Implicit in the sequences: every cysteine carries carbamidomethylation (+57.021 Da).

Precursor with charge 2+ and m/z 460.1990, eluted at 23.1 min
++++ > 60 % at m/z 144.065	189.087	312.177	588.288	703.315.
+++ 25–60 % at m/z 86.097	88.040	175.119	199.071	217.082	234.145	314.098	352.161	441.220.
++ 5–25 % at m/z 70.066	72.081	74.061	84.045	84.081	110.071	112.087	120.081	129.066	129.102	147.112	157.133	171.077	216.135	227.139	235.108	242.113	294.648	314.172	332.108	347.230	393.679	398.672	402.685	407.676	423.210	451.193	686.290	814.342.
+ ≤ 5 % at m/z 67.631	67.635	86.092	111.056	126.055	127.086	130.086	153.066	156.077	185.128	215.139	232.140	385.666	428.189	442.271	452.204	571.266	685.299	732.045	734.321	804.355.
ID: DTDFEHR
ID confidence: 99%
Elemental formula: C38H54N12O15 | Intensity explained: 68% | Backbone bonds with an ion: 6 of 6 | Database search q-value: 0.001 | Source protein: ATP-dependent 6-phosphofructokinase, liver type (PFKL, P17858) | Species: Homo sapiens
Peak assignments: [(175.119, "y1"), (312.177, "y2"), (441.220, "y3"), (588.288, "y4"), (294.648, "y4(2+)"), (703.315, "y5"), (352.161, "y5(2+)"), (804.355, "y6"), (402.685, "y6(2+)"), (217.082, "b2"), (332.108, "b3"), (423.210, "y3-18"), (571.266, "y4-17"), (685.299, "y5-18"), (686.290, "y5-17"), (393.679, "y6-18(2+)"), (199.071, "b2-18"), (314.098, "b3-18"), (88.040, "a1"), (189.087, "a2"), (451.193, "parent-18(2+)"), (74.061, "immonium T"), (84.045, "immonium E-18"), (110.071, "immonium H"), (112.087, "immonium R-17"), (120.081, "immonium F")]

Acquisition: Derived from Homo sapiens. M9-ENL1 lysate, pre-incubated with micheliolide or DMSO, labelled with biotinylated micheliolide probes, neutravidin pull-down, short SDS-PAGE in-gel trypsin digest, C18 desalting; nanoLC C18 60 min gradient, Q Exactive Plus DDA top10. The sample: strain: M9-ENL1; material: cell lysate; extract: neutravidin pull-down with biotinylated micheliolide probe. The proteins were cleaved with trypsin. Data were collected with HCD fragmentation on Q Exactive Plus.